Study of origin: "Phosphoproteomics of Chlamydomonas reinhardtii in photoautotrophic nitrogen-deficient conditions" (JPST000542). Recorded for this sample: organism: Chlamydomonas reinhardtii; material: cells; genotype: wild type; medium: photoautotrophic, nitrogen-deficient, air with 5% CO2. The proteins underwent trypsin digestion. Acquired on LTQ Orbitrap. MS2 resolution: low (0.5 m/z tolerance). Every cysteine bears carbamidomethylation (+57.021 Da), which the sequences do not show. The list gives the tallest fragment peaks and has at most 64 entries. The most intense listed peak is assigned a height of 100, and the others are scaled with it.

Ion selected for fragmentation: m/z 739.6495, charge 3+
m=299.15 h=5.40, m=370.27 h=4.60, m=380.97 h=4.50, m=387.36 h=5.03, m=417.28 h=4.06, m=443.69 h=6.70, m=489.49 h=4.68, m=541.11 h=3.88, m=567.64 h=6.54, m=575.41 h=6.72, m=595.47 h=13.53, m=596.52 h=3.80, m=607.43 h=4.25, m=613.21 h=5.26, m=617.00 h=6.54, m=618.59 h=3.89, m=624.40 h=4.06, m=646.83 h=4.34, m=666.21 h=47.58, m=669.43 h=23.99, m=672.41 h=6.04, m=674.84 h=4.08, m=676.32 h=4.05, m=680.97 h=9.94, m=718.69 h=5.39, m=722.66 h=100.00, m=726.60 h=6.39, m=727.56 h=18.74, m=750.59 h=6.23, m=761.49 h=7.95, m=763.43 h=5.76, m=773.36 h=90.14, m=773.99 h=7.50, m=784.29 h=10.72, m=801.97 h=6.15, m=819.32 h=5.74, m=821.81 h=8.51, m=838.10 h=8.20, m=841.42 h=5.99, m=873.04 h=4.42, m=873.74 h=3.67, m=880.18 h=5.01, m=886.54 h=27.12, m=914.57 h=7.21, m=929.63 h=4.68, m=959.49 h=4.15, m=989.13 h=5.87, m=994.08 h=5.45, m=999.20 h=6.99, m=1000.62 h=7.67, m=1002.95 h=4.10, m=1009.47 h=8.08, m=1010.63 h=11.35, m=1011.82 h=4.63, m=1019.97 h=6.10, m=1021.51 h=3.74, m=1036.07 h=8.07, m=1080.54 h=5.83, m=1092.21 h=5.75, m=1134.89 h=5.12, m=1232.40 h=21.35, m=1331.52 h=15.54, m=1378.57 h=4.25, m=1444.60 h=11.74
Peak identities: 567.64 b10-H3PO4²⁺ | 575.41 y5 | 666.21 b11²⁺ | 669.43 y17³⁺ | 722.66 y13²⁺ or b12²⁺ | 773.36 y7 | 821.81 b14²⁺ | 841.42 y15²⁺ | 886.54 y8 | 1000.62 b17²⁺ | 1002.95 y17²⁺ | 1036.07 b18²⁺ | 1232.40 b10 | 1331.52 b11 | 1444.60 b12
ID: [-17.0265]-QTS[+79.9663]RAS[+79.9663]VDDEVLPTDEIAK
Match confidence: 0.55
Lower-ranked matches: [-17.0265]-QT[+79.9663]SRAS[+79.9663]VDDEVLPTDEIAK (0.20); [-17.0265]-QT[+79.9663]S[+79.9663]RASVDDEVLPTDEIAK (0.20)
Same sequence; the site is what is uncertain.
Measured neutral mass: 2215.927 Da